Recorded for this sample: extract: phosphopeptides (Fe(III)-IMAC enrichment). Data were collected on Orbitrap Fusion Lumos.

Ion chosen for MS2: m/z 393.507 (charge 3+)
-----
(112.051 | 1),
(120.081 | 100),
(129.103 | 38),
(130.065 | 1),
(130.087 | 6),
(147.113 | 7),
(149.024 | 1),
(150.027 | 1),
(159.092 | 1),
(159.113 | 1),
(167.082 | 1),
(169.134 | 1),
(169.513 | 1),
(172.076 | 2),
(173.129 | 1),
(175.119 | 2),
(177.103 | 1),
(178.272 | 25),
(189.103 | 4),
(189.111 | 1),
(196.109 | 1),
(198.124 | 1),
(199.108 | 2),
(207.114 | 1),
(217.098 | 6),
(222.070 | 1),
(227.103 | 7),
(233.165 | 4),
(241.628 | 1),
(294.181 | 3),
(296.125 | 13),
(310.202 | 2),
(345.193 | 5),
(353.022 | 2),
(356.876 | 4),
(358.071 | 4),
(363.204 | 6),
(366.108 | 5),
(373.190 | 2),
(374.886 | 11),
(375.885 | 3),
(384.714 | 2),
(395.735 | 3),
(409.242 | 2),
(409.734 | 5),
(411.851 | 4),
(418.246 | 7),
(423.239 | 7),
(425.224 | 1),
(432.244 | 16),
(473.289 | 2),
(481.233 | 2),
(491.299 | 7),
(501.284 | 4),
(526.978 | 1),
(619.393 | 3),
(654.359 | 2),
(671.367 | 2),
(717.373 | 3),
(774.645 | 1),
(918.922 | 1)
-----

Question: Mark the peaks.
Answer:
* 147.113 = y1
* 294.181 = y2
* 717.373 = y5
* 129.103 = y1-H2O
* 130.087 = y1-NH3
* 363.204 = y3-H3PO4
* 491.299 = y4-H3PO4
* 619.393 = y5-H3PO4
* 310.202 = y5-H3PO4++
* 217.098 = b2-H3PO4
* 120.081 = imm F

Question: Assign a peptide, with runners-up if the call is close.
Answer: FS(ph)FKKS(ph)FK
Conf.: 99%

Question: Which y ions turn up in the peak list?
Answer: y1, y2 and y5.

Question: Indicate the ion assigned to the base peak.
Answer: The identity of the m/z 120.081 peak is imm F: the immonium ion of phenylalanine.

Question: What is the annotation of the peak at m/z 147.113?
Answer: At m/z 147.113 the ion is y1, which denotes the last residue (K), charge 1+.